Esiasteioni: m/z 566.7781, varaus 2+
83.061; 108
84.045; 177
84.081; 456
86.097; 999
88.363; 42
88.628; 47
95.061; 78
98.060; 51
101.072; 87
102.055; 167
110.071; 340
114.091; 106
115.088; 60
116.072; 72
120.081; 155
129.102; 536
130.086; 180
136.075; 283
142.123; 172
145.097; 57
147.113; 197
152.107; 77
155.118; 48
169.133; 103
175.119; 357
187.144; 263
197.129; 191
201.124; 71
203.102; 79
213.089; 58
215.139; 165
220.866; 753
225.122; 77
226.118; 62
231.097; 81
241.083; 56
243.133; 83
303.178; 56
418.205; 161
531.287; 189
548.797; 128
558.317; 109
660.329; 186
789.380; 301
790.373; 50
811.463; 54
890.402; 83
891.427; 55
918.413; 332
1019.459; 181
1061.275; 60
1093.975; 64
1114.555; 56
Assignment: LTEEELNER
P(correct): 99%
PTMs: none | Molecular formula: C46H77N13O20 | Calculated mass: 1131.5408 Da | Error: +0.8 ppm | Share of listed intensity explained: 41% | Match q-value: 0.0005 | Protein match: Plasmodium RESA N-terminal domain-containing protein (PF3D7_0801000, Q8IAK9) | Residues: 1082-1090 | Taxon: Plasmodium falciparum | Residues the ladder does not order: N7-E8
Fragment ions:
mz,ion
175.12,y1
418.21,y3
531.29,y4
660.33,y5
789.38,y6
918.41,y7
1019.46,y8
215.14,b2
197.13,b2-H2O
187.14,a2
84.05,immonium E-H2O
86.10,immonium L/I
102.06,immonium E

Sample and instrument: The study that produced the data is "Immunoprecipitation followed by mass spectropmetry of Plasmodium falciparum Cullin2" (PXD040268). Taxon: Plasmodium falciparum 3D7. Conditions of this sample: material: asexual blood-stage parasites (saponin-isolated); genotype: PfCullin-2-cDDHA knock-in (HA-tagged); treatment: bait PfCullin-2-HA; extract: anti-HA immunoprecipitate. Peptides were produced with trypsin as the protease. Data were collected with HCD fragmentation on Q Exactive HF.